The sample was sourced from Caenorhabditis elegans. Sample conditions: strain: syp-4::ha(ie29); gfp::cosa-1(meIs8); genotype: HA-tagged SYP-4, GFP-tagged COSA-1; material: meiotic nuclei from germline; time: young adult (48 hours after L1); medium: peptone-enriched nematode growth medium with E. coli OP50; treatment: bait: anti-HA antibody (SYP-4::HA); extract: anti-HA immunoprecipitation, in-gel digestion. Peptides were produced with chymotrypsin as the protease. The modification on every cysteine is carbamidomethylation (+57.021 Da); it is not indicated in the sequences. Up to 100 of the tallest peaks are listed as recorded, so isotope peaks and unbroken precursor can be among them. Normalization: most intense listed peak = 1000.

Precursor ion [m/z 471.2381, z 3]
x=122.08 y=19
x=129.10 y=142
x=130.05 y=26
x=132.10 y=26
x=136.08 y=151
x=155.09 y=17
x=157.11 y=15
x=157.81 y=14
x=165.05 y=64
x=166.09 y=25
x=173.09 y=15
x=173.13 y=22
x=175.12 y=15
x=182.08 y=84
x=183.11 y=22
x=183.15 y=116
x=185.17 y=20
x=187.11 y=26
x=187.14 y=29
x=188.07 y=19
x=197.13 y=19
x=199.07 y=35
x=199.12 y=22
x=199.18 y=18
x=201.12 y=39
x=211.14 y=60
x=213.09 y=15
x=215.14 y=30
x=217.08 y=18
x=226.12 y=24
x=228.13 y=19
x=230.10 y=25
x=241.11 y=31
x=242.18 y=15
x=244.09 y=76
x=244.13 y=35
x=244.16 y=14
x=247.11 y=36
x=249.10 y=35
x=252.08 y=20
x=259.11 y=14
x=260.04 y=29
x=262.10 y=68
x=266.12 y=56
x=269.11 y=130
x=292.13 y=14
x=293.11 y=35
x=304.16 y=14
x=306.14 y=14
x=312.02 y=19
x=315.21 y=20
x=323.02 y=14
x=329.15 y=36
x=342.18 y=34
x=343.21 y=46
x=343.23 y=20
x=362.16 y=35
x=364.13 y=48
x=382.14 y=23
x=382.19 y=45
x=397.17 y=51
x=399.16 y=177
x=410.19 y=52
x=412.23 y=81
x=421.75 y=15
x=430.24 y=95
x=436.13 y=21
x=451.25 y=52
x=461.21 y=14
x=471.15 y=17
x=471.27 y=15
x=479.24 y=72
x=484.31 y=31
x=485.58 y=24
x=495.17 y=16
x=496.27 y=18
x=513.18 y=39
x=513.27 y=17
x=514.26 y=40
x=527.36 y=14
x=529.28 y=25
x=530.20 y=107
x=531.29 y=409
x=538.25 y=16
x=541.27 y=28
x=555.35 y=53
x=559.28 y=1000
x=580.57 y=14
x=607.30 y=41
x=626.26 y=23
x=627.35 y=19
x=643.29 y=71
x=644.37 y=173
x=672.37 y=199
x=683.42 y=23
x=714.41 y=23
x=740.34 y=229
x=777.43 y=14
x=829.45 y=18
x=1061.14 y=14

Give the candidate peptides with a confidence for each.
RSVSELPIMHQD
Confidence: almost certain, 99%
Next best: n/a

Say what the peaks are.
559.28: b5
531.29: a5
740.34: y6
672.37: b6
399.16: y3
644.37: a6
269.11: MH internal
183.15: LP-CO internal
530.20: y4
430.24: b4
412.23: b4-H2O
244.09: y2-H2O
479.24: PIMH internal
643.29: y5
262.10: y2
211.14: LP internal
266.12: HQ internal
397.17: MHQ internal
343.21: b3
382.19: IMH internal
607.30: PIMHQ internal
513.18: y4-NH3
199.07: SE-H2O internal
362.16: y6-NH3++
342.18: PIM internal
241.11: MH-CO internal
541.27: b5-H2O
187.11: SV internal
382.14: y3-NH3
626.26: y5-NH3
315.21: a3
217.08: SE internal